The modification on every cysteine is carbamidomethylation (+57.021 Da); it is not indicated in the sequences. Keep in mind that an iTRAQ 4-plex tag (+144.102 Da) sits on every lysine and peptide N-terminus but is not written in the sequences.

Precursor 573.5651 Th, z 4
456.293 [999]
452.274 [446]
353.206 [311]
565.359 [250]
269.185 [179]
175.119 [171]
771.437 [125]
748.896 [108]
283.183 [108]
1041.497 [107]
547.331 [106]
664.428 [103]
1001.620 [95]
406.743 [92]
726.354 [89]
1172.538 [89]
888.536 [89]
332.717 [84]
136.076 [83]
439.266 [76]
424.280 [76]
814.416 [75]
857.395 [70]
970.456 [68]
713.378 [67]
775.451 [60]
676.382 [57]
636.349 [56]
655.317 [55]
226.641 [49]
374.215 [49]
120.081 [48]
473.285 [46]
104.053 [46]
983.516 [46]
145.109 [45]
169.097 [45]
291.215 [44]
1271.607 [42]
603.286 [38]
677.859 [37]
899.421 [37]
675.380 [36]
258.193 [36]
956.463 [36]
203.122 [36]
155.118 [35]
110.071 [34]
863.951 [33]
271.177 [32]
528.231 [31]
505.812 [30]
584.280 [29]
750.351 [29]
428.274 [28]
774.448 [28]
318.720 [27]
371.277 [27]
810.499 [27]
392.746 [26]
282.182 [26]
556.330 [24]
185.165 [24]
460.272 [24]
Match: AHVIVMAATNRPN[Deamidated]SIDPALR (confidence 0.95)
Mass error: -1.1 ppm
Explained intensity: 62%
From protein: Transitional endoplasmic reticulum ATPase (Vcp, Q01853)
Residues: 339-358
Measured neutral mass: 2290.231 Da
Order taken from the database: A1-H2, T9-R11, P12-N13, S14-D16, P17-L19
Peak assignments: 104.053 = imm(M); 110.071 = imm(H); 145.109 = tag ion; 169.097 = PA internal; 175.119 = y1+; 226.641 = b3++; 271.177 = y2-NH3+; 282.182 = PAL internal; 283.183 = b4++; 332.717 = b5++; 353.206 = b2+; 424.280 = a3+; 439.266 = y4-NH3+; 452.274 = b3+; 456.293 = y4+; 460.272 = b8-H2O++; 528.231 = PN[Deamidated]SID internal; 565.359 = b4+; 664.428 = b5+; 677.859 = y12++; 713.378 = y13++; 748.896 = y14++; 771.437 = y7+; 814.416 = y15++; 863.951 = y16++; 983.516 = y9+

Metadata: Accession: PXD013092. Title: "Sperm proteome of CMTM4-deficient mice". Sample origin: Mus musculus. Recorded for this sample: material: sperm; itraq mix: Cmtm4 knockout and wild type. Protease for the digest: trypsin. Mass spectrometer: Q Exactive.